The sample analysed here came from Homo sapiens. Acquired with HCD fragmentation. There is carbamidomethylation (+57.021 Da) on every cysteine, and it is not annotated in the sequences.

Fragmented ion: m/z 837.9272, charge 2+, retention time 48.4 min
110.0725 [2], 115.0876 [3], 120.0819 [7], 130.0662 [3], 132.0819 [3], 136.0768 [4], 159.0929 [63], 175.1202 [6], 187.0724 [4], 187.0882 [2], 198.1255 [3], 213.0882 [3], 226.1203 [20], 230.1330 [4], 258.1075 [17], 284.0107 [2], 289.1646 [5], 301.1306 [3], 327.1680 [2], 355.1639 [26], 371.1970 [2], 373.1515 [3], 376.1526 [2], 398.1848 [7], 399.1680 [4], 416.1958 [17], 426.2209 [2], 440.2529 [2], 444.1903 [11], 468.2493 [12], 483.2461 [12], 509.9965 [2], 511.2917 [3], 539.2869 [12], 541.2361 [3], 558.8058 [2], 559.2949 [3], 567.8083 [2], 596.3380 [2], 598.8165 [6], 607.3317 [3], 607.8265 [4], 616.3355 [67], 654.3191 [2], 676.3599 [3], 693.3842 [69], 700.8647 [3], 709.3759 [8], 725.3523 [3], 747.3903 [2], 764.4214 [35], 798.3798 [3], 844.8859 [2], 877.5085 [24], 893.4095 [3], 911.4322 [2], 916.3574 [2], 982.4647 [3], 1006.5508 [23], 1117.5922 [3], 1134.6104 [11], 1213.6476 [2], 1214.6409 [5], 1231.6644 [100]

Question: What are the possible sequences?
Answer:
1) ADAWPQELAPIGHNR: 99%

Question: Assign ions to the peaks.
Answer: 110.07 (imm H), 159.09 (imm W), 175.12 (y1), 187.07 (b2), 198.13 (internal PQ-CO), 226.12 (internal PQ), 258.11 (b3), 289.16 (y2), 355.16 (internal PQE), 371.20 (internal QEL), 373.15 (internal DAW), 416.20 (a4), 426.22 (y3), 444.19 (b4), 468.25 (internal PQEL), 483.25 (y4), 539.29 (internal PQELA), 558.81 (y10-H2O^2), 559.29 (y10-NH3^2), 567.81 (y10^2), 607.33 (y11-H2O^2), 607.83 (y11-NH3^2), 616.34 (y11^2), 676.36 (y6-NH3), 693.38 (y6), 700.86 (y12-NH3^2), 709.38 (y12^2), 747.39 (y7-NH3), 764.42 (y7), 877.51 (y8), 911.43 (b8), 982.46 (b9), 1006.55 (y9), 1117.59 (y10-NH3), 1134.61 (y10), 1213.65 (y11-H2O), 1214.64 (y11-NH3), 1231.66 (y11)

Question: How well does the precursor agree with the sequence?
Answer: m/z calculated: 837.9210. Resulting error: +7.4 ppm.

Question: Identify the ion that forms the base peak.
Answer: Peak at m/z 1231.6644, assigned y11: the last 11 residues (PQELAPIGHNR), charge 1+.